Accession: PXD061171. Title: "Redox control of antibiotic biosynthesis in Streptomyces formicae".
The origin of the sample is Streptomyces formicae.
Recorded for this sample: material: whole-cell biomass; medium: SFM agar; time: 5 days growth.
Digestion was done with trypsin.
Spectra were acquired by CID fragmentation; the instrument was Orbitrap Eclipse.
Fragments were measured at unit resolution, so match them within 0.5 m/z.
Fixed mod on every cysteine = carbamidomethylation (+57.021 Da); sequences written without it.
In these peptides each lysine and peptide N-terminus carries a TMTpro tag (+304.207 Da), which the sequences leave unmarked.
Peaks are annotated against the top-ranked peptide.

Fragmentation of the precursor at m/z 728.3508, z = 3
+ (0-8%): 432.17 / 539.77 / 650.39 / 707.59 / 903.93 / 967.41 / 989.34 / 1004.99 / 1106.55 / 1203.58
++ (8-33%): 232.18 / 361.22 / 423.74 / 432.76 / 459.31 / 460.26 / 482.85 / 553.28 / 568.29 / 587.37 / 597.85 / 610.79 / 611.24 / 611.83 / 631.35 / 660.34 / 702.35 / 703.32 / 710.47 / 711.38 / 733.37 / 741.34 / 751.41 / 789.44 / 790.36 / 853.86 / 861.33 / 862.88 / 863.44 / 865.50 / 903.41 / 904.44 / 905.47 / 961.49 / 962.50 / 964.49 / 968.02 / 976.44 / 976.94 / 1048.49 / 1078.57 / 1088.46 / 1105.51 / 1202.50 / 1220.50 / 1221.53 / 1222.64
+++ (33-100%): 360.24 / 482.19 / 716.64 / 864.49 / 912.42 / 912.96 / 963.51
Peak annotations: y2 = 232.18, y3 = 360.24, y3 M+1 = 361.22, y4 = 459.31, y4 M+1 = 460.26, b7^2 = 539.77, y11^2 = 553.28, y5 = 587.37, y12^2 = 610.79, b9^2 = 611.83, b10-18^2 = 631.35, b3 = 650.39, y13^2 = 660.34, y6 = 702.35, y6 M+1 = 703.32, y14^2 = 716.64, b4-18 = 733.37, b12^2 = 741.34, b4 = 751.41, y7 = 789.44, y7 M+1 = 790.36, b14^2 = 862.88, b5 = 864.49, b5 M+1 = 865.50, b15-18^2 = 903.41, y8 = 904.44, y8 M+1 = 905.47, b15^2 = 912.42, y9 = 961.49, y9 M+1 = 962.50, b6 = 963.51, b6 M+1 = 964.49, b16-18^2 = 967.41, b16^2 = 976.94, b17^2 = 1004.99, y10 = 1048.49, b7 = 1078.57, y11-17 = 1088.46, y11 = 1105.51, y11 M+1 = 1106.55, y12-18 = 1202.50, y12-18 M+1 = 1203.58, y12 = 1220.50, y12 M+1 = 1221.53, b9 = 1222.64
What it could be:
1) DETTIVDGSGDSDQVQGR, probability 0.99
PTMs: only the fixed ones; Precursor mass error: -0.2 ppm; Intensity explained: 74%; Backbone bonds with an ion: 15 of 17; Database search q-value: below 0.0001; Observed mass: 2182.031 Da; Order not fixed by the main ion series: D1-T3